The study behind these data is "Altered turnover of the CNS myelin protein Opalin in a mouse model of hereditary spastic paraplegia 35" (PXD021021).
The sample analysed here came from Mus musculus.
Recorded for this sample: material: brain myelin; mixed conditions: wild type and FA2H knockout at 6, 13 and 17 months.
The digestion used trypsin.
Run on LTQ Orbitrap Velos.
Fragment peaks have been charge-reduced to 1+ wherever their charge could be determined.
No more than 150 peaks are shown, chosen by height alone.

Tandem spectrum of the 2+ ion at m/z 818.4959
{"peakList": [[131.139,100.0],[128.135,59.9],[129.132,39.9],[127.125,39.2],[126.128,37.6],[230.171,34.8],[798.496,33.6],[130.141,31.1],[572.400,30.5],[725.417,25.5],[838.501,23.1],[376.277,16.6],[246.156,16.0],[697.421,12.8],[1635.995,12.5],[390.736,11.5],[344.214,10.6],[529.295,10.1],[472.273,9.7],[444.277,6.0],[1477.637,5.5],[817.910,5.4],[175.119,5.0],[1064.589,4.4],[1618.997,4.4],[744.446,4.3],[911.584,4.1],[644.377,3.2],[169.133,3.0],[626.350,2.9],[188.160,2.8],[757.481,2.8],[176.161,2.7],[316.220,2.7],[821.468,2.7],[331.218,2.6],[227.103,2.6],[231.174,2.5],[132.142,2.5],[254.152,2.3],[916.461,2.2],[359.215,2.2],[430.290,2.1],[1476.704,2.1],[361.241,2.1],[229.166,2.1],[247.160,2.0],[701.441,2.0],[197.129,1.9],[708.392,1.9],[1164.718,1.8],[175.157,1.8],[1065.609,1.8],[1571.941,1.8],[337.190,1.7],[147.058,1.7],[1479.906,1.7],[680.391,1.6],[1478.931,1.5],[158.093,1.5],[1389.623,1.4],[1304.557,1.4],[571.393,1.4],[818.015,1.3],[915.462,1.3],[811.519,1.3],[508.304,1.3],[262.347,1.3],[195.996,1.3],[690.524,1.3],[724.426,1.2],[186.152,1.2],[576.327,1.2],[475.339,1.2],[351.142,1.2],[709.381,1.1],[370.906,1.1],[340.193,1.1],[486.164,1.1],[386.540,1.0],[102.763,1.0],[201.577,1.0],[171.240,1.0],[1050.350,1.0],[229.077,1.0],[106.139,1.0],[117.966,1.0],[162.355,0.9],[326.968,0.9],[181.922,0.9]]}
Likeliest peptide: (tmt)-NQGPVIPEPVK(tmt)
P(correct): 99%
Alternatives: none found
Molecular formula: C69[13C]8H128N16[15N]2O20
Calculated mass: 1634.9761 Da
Precursor error: +0.7 ppm
Observed mass: 1634.977 Da
Stretches of unproven order: P9-V10
Ion assignments: 376.277 = y_1+, 572.400 = y_3+, 701.441 = y_4+, 798.496 = y_5+, 911.584 = y_6+, 1164.718 = y_9+, 344.214 = b_1+, 472.273 = b_2+, 529.295 = b_3+, 626.350 = b_4+, 725.417 = b_5+, 838.501 = b_6+, 1064.589 = b_8+, 708.392 = b_5-NH3+, 821.468 = b_6-NH3+, 316.220 = a_1+, 444.277 = a_2+, 697.421 = a_5+, 1635.995 = prec+, 169.133 = internal PV-CO, 197.129 = internal PV, 227.103 = internal PE, 254.152 = internal GPV, 230.171 = intact tag, 126.128 = reporter, 127.125 = reporter, 128.135 = reporter, 129.132 = reporter, 130.141 = reporter, 131.139 = reporter, 132.142 = reporter M+1, 231.174 = intact tag M+1